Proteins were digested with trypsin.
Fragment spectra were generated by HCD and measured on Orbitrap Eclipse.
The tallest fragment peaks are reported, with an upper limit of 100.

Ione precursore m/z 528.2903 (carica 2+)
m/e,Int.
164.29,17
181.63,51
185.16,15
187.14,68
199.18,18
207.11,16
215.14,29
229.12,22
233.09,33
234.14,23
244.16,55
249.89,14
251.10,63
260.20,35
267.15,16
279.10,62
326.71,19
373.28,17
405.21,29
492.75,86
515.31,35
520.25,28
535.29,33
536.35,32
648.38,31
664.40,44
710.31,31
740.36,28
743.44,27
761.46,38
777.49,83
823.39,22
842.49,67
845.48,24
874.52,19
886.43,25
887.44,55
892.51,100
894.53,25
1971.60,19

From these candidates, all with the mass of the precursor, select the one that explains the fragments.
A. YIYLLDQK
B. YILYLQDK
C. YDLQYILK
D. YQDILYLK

The answer is C, YDLQYILK.

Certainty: secure
Explained peaks: y2 260.20, y3 373.28, y4 536.35, y5 664.40, y6 777.49, y7 892.51, b2 279.10, a2 251.10, int LQY 405.21